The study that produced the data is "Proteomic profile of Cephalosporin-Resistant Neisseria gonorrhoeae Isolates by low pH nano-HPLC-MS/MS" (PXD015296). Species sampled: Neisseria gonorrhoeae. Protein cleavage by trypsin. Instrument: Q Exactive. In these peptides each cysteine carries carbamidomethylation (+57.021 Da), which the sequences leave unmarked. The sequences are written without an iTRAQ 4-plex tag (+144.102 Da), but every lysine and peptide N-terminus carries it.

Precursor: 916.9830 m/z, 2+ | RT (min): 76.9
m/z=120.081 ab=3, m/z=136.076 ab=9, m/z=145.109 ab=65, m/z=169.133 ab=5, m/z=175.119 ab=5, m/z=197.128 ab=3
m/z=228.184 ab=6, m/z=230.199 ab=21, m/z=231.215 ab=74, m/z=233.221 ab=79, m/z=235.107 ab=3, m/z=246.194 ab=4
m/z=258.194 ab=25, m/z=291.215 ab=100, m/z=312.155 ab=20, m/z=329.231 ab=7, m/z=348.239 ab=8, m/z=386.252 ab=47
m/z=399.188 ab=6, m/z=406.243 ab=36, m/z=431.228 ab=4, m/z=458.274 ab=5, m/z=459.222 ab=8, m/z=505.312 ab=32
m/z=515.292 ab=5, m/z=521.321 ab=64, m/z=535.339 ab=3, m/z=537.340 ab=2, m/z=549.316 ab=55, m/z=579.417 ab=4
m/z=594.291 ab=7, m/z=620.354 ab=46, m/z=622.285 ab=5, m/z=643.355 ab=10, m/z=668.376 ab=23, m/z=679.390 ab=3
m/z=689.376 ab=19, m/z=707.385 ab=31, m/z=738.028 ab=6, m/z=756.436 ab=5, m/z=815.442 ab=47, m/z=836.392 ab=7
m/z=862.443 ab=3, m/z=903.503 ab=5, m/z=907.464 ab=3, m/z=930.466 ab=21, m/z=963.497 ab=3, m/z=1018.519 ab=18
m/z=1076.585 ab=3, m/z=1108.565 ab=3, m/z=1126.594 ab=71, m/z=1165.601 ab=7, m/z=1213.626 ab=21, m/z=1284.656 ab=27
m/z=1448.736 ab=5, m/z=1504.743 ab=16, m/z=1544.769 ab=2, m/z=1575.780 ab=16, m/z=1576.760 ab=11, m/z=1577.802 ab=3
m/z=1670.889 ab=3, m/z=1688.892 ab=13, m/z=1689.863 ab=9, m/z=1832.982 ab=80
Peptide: IAGYASPVDFYVDK (99%)
Precursor mass error: -4.7 ppm
Bond coverage: 12 of 13
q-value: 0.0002
What each peak is:
m/z=120.081 ab=3 label=imm(F), m/z=136.076 ab=9 label=imm(Y), m/z=145.109 ab=65 label=intact tag, m/z=169.133 ab=5 label=int. PV-CO, m/z=175.119 ab=5 label=n/a, m/z=197.128 ab=3 label=int. PV
m/z=228.184 ab=6 label=n/a, m/z=230.199 ab=21 label=a1, m/z=231.215 ab=74 label=n/a, m/z=233.221 ab=79 label=n/a, m/z=235.107 ab=3 label=int. YA, m/z=246.194 ab=4 label=n/a
m/z=258.194 ab=25 label=b1, m/z=291.215 ab=100 label=y1, m/z=312.155 ab=20 label=int. PVD, m/z=329.231 ab=7 label=b2, m/z=348.239 ab=8 label=n/a, m/z=386.252 ab=47 label=b3
m/z=399.188 ab=6 label=int. SPVD, m/z=406.243 ab=36 label=y2, m/z=431.228 ab=4 label=n/a, m/z=458.274 ab=5 label=n/a, m/z=459.222 ab=8 label=int. PVDF, m/z=505.312 ab=32 label=y3
m/z=515.292 ab=5 label=n/a, m/z=521.321 ab=64 label=a4, m/z=535.339 ab=3 label=n/a, m/z=537.340 ab=2 label=n/a, m/z=549.316 ab=55 label=b4, m/z=579.417 ab=4 label=n/a
m/z=594.291 ab=7 label=n/a, m/z=620.354 ab=46 label=b5, m/z=622.285 ab=5 label=int. PVDFY, m/z=643.355 ab=10 label=n/a, m/z=668.376 ab=23 label=y4, m/z=679.390 ab=3 label=a6
m/z=689.376 ab=19 label=b6-H2O, m/z=707.385 ab=31 label=b6, m/z=738.028 ab=6 label=n/a, m/z=756.436 ab=5 label=n/a, m/z=815.442 ab=47 label=y5, m/z=836.392 ab=7 label=n/a
m/z=862.443 ab=3 label=n/a, m/z=903.503 ab=5 label=b8, m/z=907.464 ab=3 label=n/a, m/z=930.466 ab=21 label=y6, m/z=963.497 ab=3 label=n/a, m/z=1018.519 ab=18 label=n/a
m/z=1076.585 ab=3 label=n/a, m/z=1108.565 ab=3 label=n/a, m/z=1126.594 ab=71 label=y8, m/z=1165.601 ab=7 label=b10, m/z=1213.626 ab=21 label=y9, m/z=1284.656 ab=27 label=y10
m/z=1448.736 ab=5 label=n/a, m/z=1504.743 ab=16 label=y12, m/z=1544.769 ab=2 label=n/a, m/z=1575.780 ab=16 label=y13, m/z=1576.760 ab=11 label=n/a, m/z=1577.802 ab=3 label=n/a
m/z=1670.889 ab=3 label=n/a, m/z=1688.892 ab=13 label=n/a, m/z=1689.863 ab=9 label=n/a, m/z=1832.982 ab=80 label=n/a